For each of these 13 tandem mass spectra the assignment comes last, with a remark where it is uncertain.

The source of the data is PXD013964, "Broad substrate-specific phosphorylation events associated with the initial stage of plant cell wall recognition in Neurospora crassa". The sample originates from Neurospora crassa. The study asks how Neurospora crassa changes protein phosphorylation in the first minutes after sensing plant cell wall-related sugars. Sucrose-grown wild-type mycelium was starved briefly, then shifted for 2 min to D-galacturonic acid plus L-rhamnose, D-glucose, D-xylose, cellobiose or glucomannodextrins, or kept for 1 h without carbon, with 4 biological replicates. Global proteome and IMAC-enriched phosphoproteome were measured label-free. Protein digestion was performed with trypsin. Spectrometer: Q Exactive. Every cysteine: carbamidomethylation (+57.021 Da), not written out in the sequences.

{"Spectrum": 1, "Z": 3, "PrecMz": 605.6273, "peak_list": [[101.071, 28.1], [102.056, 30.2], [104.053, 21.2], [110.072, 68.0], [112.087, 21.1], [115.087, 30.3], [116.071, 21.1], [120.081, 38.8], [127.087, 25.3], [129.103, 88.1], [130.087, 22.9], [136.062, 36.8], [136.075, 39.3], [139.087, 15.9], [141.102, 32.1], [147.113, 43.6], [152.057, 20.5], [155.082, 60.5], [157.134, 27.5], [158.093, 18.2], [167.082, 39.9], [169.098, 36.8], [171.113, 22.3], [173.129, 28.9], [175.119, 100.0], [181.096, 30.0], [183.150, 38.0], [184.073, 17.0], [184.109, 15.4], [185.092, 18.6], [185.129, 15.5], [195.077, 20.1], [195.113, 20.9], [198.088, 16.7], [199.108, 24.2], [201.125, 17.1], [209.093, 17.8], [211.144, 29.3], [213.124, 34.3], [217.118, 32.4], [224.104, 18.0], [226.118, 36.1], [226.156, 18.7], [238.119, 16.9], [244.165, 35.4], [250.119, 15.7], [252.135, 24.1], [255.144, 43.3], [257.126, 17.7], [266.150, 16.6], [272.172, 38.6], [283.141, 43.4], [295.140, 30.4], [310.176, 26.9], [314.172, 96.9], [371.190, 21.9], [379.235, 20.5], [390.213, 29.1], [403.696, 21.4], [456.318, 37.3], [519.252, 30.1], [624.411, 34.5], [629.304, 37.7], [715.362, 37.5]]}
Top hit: LAASTAASVAS(ph)T(ph)PAPLVK
Match confidence: very weak
Could also be: LAASTAAS(ph)VAS(ph)TPAPLVK - very weak; LAASTAAS(ph)VAST(ph)PAPLVK - very weak
The site of the modification is ambiguous.
Measured neutral mass: 1813.860 Da
Labelled peaks, assuming the first:
129.10 y1-H2O
130.09 y1-NH3
147.11 y1
157.13 a2
185.13 b2
456.32 y4
624.41 y6

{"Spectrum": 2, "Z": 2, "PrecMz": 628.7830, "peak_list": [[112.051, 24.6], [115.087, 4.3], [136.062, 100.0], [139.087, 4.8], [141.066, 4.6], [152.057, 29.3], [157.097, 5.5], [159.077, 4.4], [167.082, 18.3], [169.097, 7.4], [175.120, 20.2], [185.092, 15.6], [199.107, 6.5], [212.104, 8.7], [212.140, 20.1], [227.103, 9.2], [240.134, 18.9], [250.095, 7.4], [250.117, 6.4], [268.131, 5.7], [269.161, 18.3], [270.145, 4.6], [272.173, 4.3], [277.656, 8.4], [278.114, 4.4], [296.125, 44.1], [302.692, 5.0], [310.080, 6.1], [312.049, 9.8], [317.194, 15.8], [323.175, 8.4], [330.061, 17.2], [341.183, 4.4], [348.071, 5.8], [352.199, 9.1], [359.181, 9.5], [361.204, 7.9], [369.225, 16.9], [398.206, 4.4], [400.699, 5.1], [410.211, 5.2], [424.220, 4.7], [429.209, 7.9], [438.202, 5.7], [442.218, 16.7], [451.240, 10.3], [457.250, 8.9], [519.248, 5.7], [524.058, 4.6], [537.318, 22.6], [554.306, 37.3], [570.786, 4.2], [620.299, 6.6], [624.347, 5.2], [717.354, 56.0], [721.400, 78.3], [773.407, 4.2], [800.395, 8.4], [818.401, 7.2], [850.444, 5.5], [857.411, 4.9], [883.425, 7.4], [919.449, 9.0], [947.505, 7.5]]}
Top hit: AS(ph)VTTPTSDAAR
Match confidence: moderate
Could also be: ASVTT(ph)PTSDAAR - very weak; ASVT(ph)TPTSDAAR - very weak
The site of the modification is ambiguous.
Measured neutral mass: 1255.551 Da
Labelled peaks, assuming the first:
141.07 b2-H3PO4
175.12 y1
240.13 b3-H3PO4
317.19 y3
341.18 b4-H3PO4
359.18 y7^2
400.70 y8-H2O^2
519.25 y5
620.30 y6
717.35 y7
800.40 y8-H2O
818.40 y8
919.45 y9

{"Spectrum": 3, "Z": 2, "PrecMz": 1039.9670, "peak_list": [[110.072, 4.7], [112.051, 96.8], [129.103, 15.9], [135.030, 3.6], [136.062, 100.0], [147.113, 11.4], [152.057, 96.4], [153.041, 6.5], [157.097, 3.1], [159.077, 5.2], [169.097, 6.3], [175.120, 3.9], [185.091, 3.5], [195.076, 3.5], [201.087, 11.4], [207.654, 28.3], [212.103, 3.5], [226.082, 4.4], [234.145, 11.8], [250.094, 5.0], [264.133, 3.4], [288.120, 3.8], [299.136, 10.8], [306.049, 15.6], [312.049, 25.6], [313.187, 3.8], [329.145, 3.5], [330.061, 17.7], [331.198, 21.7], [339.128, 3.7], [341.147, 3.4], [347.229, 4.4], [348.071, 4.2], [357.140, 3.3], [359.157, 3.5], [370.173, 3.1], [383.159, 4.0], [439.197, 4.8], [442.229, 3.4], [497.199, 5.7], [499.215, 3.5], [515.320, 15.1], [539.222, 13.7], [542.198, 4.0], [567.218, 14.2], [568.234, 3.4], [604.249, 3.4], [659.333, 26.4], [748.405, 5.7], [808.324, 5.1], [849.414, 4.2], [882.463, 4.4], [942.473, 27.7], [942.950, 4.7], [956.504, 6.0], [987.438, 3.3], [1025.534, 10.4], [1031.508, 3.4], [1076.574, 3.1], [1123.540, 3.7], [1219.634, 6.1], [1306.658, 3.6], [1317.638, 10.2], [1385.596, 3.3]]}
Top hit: AESSASAASPPS(ph)PTVAQEPSK
Match confidence: moderate
Could also be: AESSASAAS(ph)PPSPTVAQEPSK - very weak
The site of the modification is ambiguous.
Measured neutral mass: 2077.919 Da
Labelled peaks, assuming the first:
129.10 y1-H2O
147.11 y1
201.09 b2
234.15 y2
288.12 b3
313.19 y3-H2O
331.20 y3
357.14 b4-H2O
442.23 y4-H2O
659.33 y6
956.50 y9
1025.53 y10-H3PO4
1219.63 y12-H3PO4
1306.66 y13-H3PO4

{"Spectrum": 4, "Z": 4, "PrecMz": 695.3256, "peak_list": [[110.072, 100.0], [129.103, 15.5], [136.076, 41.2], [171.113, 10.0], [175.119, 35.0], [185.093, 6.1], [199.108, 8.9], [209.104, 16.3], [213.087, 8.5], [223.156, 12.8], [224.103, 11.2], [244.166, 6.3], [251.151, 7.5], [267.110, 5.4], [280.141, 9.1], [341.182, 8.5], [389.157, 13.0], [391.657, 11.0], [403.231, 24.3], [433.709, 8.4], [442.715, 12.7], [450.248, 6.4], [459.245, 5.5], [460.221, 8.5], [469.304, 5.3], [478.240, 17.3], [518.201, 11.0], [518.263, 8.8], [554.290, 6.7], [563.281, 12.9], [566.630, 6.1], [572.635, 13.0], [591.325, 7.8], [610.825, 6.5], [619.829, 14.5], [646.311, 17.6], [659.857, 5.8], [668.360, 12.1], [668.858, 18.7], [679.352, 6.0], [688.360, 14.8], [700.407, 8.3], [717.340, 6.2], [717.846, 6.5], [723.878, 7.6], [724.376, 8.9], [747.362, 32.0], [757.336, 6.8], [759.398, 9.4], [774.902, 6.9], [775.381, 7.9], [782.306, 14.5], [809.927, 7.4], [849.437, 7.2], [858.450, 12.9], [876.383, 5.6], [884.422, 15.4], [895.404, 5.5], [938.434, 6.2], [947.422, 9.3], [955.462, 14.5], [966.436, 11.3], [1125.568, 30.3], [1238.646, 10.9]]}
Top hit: (ac)-S(ph)SAHEKETAPTAAHIGLAHTQDVER
Match confidence: very weak
Could also be: (ac)-SSAHEKET(ph)APTAAHIGLAHTQDVER - very weak; (ac)-SS(ph)AHEKETAPTAAHIGLAHTQDVER - very weak
The site of the modification is ambiguous.
Measured neutral mass: 2777.273 Da
Labelled peaks, assuming the first:
110.07 imm(H)
171.11 internal IG
175.12 y1
199.11 internal PT
209.10 internal AH
223.16 internal HI-CO
251.15 internal HI
267.11 internal HE
280.14 internal AAH
341.18 internal APTA
403.23 y3
433.71 y7-H2O^2
442.72 y7^2
459.25 y12^3
478.24 y8^2
518.26 y4
554.29 y10-H2O^2
563.28 y10^2
572.64 y16^3
591.33 internal PTAAHI
610.83 y11-H2O^2
619.83 y11^2
646.31 y5
679.35 y12-H2O^2
688.36 y12^2
723.88 y13^2
724.38 y13^2 M+1
747.36 y6
759.40 y14^2
809.93 y15^2
849.44 y16-H2O^2
858.45 y16^2
884.42 y7
938.43 y8-NH3
955.46 y8
1125.57 y10
1238.65 y11

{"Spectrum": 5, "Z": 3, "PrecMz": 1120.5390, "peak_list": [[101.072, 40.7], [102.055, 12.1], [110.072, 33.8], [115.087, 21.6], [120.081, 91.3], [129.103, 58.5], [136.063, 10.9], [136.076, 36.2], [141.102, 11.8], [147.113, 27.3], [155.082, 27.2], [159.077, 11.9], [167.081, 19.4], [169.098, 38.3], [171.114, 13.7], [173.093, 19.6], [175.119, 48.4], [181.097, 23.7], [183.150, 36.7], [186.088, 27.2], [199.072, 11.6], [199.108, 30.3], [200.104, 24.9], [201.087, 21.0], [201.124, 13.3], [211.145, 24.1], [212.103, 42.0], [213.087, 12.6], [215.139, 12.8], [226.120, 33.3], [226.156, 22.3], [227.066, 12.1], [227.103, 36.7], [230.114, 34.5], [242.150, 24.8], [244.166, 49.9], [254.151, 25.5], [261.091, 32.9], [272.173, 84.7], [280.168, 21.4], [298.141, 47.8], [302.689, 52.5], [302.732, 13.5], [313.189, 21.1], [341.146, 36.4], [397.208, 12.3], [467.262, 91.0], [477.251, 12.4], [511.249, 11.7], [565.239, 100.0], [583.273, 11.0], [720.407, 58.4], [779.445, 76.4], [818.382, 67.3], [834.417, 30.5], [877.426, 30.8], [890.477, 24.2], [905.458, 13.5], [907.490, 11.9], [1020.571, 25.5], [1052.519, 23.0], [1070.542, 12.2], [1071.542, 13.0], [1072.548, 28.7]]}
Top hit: RFVQTSDAFGQTFASLGQSGQAASVPGVPGS(ph)PK
Match confidence: strong
Error: -0.9 ppm
Bonds covered: 6 of 32
Measured neutral mass: 3358.595 Da
Labelled peaks:
101.07 imm(Q)
120.08 imm(F)
129.10 y1-H2O
147.11 y1
212.10 internal AAS-H2O
226.16 y2-H2O
230.11 internal AAS
244.17 y2
254.15 internal VPG
313.19 y3-H3PO4
467.26 y5-H3PO4
565.24 y5
720.41 y8-H3PO4
818.38 y8
834.42 b7
1052.52 b9

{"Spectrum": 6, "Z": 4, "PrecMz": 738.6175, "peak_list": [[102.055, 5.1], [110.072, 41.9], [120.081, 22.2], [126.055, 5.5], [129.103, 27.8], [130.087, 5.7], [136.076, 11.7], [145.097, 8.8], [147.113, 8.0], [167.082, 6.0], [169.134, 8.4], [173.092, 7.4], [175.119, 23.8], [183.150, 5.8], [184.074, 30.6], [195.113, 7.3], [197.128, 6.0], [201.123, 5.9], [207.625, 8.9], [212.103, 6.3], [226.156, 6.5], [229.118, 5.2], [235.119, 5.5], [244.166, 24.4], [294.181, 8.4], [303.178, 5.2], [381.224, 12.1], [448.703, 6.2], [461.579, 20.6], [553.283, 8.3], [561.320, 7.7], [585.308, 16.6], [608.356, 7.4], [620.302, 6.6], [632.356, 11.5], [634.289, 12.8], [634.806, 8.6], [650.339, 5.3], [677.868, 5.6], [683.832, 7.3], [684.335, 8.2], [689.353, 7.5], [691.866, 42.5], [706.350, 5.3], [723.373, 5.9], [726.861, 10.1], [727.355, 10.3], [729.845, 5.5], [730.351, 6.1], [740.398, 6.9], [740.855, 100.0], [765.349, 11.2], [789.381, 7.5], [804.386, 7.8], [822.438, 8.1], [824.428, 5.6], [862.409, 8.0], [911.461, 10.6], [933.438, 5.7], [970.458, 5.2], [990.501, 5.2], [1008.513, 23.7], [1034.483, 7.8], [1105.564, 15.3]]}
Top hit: ATPPVSFGPAS(ph)PLHVNPPPPSTDNIHPK
Match confidence: moderate
Could also be: ATPPVS(ph)FGPASPLHVNPPPPSTDNIHPK - very weak; AT(ph)PPVSFGPASPLHVNPPPPSTDNIHPK - very weak
The site of the modification is ambiguous.
Measured neutral mass: 2950.441 Da
Labelled peaks, assuming the first:
110.07 imm(H)
120.08 imm(F)
129.10 y1-H2O
130.09 y1-NH3
145.10 a2
147.11 y1
173.09 b2
226.16 y2-H2O
244.17 y2
294.18 internal PPV
381.22 y3
553.28 y10^2
585.31 internal PPVSFG
608.36 y5
650.34 y12^2
706.35 y6-NH3
723.37 y6
824.43 y7
911.46 y8
990.50 y9-H2O
1008.51 y9
1105.56 y10

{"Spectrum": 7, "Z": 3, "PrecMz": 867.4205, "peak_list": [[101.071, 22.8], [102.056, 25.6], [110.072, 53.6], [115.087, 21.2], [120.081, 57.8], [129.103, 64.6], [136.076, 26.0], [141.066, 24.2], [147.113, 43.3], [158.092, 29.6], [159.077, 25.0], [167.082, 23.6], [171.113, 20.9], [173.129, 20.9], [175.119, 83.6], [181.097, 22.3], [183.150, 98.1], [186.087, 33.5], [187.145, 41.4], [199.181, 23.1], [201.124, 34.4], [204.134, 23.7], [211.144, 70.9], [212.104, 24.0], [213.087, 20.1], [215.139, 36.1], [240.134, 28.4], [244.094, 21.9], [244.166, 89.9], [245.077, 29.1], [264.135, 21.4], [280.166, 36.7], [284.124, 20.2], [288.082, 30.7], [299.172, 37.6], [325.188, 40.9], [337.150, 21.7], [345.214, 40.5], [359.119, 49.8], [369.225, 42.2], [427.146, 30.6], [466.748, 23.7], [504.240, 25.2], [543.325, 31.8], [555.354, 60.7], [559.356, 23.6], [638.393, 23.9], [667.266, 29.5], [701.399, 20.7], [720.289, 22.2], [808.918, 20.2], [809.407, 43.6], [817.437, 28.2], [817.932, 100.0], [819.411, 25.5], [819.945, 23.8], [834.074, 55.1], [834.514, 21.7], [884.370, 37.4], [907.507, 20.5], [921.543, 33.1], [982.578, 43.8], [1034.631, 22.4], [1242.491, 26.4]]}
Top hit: QPQNDTAEAGDDLIISPVT(ph)PLTPK
Match confidence: strong
Error: -0.8 ppm
Bonds covered: 7 of 23
Measured neutral mass: 2599.240 Da
Labelled peaks:
101.07 a1
102.06 imm(E)
129.10 y1-H2O
147.11 y1
244.09 internal AGD
244.17 y2
288.08 internal GDD
337.15 b3-NH3
345.21 y3
359.12 internal AGDD
466.75 y8^2
555.35 y5
638.39 y6-H3PO4
667.27 b6-NH3
834.51 y8-H3PO4
884.37 b8
921.54 y9-H3PO4
1034.63 y10-H3PO4
1242.49 b12

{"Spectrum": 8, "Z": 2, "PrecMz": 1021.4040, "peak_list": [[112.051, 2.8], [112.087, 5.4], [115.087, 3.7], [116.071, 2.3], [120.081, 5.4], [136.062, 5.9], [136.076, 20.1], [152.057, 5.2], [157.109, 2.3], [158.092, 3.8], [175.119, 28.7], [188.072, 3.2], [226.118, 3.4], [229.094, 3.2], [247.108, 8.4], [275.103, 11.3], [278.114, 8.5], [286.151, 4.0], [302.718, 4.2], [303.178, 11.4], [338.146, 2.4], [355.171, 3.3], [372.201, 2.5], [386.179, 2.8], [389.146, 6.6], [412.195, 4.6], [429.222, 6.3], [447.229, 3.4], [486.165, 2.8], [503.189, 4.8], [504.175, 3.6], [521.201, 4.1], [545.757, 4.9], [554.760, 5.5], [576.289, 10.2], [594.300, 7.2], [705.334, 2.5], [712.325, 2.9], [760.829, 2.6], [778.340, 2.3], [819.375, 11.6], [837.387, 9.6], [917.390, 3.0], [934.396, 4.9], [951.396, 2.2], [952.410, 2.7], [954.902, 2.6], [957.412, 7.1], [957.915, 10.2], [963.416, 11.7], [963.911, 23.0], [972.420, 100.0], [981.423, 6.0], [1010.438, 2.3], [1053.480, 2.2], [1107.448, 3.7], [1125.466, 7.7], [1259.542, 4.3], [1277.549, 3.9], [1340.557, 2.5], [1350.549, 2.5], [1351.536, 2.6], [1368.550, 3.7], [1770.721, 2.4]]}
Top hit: (ac)-SYNNFGERDNEFGS(ph)QR
Match confidence: very strong
Error: -1.4 ppm
Bonds covered: 6 of 15
Measured neutral mass: 2040.793 Da
Labelled peaks:
112.09 imm(R-NH3)
120.08 imm(F)
136.08 imm(Y)
157.11 y1-H2O
158.09 y1-NH3
175.12 y1
229.09 internal NN
275.10 b2-H2O
278.11 internal YN
286.15 y2-NH3
303.18 y2
372.20 y3-H3PO4
386.18 internal RDN
389.15 b3-H2O
429.22 y4-H3PO4
503.19 b4-H2O
504.18 b4-NH3
521.20 b4
545.76 y9-H3PO4^2
576.29 y5-H3PO4
705.33 y6-H3PO4
712.33 y12-H3PO4^2
819.38 y7-H3PO4
934.40 y8-H3PO4
972.42 parent-H3PO4^2
1010.44 b8
1107.45 b9-H2O
1125.47 b9
1340.56 a11
1350.55 b11-H2O
1351.54 b11-NH3
1368.55 b11

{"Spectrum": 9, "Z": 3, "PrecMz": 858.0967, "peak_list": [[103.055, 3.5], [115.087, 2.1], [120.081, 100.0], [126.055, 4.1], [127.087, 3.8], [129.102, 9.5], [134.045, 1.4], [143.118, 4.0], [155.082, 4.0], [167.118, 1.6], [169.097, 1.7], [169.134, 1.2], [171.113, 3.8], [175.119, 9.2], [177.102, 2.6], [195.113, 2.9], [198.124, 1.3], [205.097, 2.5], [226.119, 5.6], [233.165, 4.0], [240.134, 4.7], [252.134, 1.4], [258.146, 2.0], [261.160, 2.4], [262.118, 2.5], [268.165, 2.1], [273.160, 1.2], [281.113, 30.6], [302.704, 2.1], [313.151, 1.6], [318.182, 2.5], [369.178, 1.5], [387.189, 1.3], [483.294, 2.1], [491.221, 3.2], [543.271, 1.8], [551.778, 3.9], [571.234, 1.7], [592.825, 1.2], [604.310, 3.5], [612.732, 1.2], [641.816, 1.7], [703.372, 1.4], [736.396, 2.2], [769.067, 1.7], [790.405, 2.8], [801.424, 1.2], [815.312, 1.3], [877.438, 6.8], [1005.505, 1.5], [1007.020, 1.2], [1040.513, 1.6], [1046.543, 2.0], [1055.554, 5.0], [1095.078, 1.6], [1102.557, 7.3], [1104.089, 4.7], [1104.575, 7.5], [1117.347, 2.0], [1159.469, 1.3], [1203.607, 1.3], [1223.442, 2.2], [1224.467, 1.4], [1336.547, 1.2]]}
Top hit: LGPPPSSSRPSLLT(ph)PQSSVISNDR
Match confidence: very weak
Could also be: LGPPPSSSRPS(ph)LLTPQSSVISNDR - very weak; LGPPPS(ph)SSRPSLLTPQSSVISNDR - very weak; LGPPPSS(ph)SRPSLLTPQSSVISNDR - very weak
The site of the modification is ambiguous.
Measured neutral mass: 2571.268 Da
Labelled peaks, assuming the first:
143.12 a2
171.11 b2
175.12 y1
252.13 internal GPP
268.17 b3
313.15 internal PQS
369.18 internal PPSS
387.19 y7-NH3^2
491.22 y4
551.78 y10^2
604.31 y5
703.37 y6
790.41 y7
877.44 y8
1005.51 y9
1007.02 y19-H3PO4^2
1055.55 y20-H3PO4^2
1102.56 y10

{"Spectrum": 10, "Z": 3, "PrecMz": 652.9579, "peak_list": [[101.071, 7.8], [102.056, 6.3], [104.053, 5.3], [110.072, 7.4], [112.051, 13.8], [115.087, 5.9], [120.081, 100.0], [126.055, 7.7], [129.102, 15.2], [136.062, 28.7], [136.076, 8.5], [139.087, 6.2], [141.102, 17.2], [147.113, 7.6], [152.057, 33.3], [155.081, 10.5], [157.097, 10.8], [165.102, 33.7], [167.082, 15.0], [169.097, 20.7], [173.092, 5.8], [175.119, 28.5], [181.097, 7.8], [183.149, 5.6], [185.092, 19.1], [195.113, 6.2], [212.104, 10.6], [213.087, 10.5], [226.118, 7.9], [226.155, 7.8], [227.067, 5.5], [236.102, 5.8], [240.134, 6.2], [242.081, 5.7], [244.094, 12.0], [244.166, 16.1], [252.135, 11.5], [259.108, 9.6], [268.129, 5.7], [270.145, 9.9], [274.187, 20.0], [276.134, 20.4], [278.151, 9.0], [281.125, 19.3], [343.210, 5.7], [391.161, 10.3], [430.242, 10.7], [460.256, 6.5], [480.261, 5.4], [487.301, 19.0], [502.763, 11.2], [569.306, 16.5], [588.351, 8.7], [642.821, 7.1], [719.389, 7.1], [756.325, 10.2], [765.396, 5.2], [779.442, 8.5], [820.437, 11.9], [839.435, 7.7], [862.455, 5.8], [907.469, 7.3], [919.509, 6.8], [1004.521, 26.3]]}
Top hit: FQDPSS(ph)PNPSTMTPSKR
Match confidence: strong
Error: +3.6 ppm
Bonds covered: 9 of 16
Measured neutral mass: 1955.852 Da
Labelled peaks:
101.07 imm(Q)
104.05 imm(M)
120.08 imm(F)
175.12 y1
259.11 b2-NH3
276.13 b2
391.16 b3
487.30 y4
502.76 y9^2
588.35 y5
642.82 y12-H3PO4^2
719.39 y6
820.44 y7
907.47 y8
1004.52 y9

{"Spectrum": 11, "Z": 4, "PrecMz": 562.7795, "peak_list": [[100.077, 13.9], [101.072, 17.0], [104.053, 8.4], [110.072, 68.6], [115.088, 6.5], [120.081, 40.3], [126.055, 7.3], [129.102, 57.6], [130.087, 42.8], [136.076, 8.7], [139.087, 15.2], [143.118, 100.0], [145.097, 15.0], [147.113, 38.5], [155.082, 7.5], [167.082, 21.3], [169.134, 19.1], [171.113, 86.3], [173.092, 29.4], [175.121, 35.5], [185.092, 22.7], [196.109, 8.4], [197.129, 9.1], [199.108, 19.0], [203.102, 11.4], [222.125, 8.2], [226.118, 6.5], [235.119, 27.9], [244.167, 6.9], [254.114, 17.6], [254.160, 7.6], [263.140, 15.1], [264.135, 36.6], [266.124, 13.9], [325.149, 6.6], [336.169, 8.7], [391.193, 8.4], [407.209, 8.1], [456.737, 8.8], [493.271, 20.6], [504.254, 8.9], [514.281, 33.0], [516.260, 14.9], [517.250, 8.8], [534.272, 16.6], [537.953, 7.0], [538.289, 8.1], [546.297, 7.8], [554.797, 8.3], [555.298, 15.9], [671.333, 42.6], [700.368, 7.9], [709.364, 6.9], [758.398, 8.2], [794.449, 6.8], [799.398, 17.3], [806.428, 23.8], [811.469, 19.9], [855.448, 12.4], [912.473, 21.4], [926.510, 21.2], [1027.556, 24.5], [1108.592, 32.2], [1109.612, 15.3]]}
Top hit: VATTS(ph)PPPHATPVLQHQQMK
Match confidence: weak
Could also be: VATT(ph)SPPPHATPVLQHQQMK - very weak; VATTSPPPHAT(ph)PVLQHQQMK - very weak; VAT(ph)TSPPPHATPVLQHQQMK - very weak
The site of the modification is ambiguous.
Measured neutral mass: 2247.089 Da
Labelled peaks, assuming the first:
101.07 imm(Q)
104.05 imm(M)
110.07 imm(H)
129.10 y1-H2O
130.09 y1-NH3
143.12 a2
145.10 internal AT-CO
147.11 y1
155.08 internal AT-H2O
169.13 internal PV-CO
171.11 b2
173.09 internal AT
185.09 internal TT-H2O
197.13 internal PV
199.11 internal TP
203.10 internal TT
235.12 internal PH
244.17 a3
266.12 internal QH
336.17 y5^2
456.74 y7^2
504.25 internal PPHAT
516.26 y4-H2O
517.25 y4-NH3
534.27 y4
537.95 y14^3
538.29 parent-H3PO4^4
554.80 y9^2
671.33 y5
700.37 y12-H2O^2
709.36 y12^2
799.40 y6
806.43 y14^2
912.47 y7
1108.59 y9

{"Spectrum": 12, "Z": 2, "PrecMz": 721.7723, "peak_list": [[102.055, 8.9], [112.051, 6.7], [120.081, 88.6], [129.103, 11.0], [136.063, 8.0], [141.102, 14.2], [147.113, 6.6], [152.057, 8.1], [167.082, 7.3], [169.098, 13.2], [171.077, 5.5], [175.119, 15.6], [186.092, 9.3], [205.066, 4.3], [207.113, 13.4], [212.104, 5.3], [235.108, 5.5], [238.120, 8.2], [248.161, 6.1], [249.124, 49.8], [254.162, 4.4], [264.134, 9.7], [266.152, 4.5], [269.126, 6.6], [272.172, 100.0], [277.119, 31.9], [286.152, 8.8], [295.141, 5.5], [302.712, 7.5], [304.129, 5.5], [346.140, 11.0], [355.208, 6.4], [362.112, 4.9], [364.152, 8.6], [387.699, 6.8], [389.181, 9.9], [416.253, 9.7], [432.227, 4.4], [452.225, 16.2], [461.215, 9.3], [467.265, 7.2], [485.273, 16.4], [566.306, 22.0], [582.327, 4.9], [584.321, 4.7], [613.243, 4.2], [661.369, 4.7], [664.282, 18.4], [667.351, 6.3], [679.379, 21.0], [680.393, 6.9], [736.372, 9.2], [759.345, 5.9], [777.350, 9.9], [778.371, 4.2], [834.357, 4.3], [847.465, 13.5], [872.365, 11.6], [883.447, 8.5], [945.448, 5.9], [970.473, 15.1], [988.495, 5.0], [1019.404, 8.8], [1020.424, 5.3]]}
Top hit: FESFS(ph)TPNT(ph)PR
Match confidence: moderate
Could also be: FESFST(ph)PNT(ph)PR - very weak; FES(ph)FSTPNT(ph)PR - very weak
The site of the modification is ambiguous.
Measured neutral mass: 1441.530 Da
Labelled peaks, assuming the first:
102.06 imm(E)
120.08 imm(F)
175.12 y1
207.11 internal SF-CO
212.10 internal PN
235.11 internal SF
249.12 a2
254.16 y2-H2O
272.17 y2
277.12 b2
346.14 b3-H2O
355.21 y3-H3PO4
364.15 b3
566.31 y5-H3PO4
664.28 y5
667.35 y6-H3PO4
834.36 y7-H3PO4

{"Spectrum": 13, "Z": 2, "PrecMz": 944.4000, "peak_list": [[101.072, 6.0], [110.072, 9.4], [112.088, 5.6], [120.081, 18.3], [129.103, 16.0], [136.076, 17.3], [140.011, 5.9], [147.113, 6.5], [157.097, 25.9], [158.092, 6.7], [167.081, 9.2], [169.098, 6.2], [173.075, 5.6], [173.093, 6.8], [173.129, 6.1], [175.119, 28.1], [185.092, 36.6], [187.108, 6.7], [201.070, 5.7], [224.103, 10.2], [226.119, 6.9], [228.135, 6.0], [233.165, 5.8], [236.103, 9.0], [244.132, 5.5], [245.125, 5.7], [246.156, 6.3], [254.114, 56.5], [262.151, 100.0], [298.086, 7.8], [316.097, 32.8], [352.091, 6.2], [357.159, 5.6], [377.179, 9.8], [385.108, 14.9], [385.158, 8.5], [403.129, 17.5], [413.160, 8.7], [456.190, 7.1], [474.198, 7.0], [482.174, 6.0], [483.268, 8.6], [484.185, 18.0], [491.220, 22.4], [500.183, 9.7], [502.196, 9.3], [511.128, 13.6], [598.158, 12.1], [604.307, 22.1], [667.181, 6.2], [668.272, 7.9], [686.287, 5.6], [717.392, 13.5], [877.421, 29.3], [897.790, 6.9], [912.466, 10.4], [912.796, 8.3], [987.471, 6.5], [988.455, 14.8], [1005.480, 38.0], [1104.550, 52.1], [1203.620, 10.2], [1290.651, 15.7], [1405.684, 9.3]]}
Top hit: SPS(ph)MDSVVQCLLNDSR
Match confidence: strong
Could also be: S(ph)PSMDSVVQCLLNDSR - very weak
The site of the modification is ambiguous.
Error: -2.6 ppm
Bonds covered: 14 of 15
Measured neutral mass: 1886.785 Da
Labelled peaks, assuming the first:
101.07 imm(Q)
112.09 imm(R-NH3)
157.10 a2
158.09 y1-NH3
167.08 b2-H2O
169.10 internal SV-H2O
175.12 y1
185.09 b2
187.11 internal SV
228.14 internal VQ
245.13 y2-NH3
254.11 b3-H3PO4
262.15 y2
352.09 b3
377.18 y3
385.16 b4-H3PO4
474.20 y4-NH3
491.22 y4
500.18 b5-H3PO4
511.13 internal PS(ph)MD
598.16 b5
604.31 y5
667.18 b6-H2O
686.29 b7-H3PO4
717.39 y6
877.42 y7
987.47 y8-H2O
988.46 y8-NH3
1005.48 y8
1104.55 y9
1203.62 y10
1290.65 y11
1405.68 y12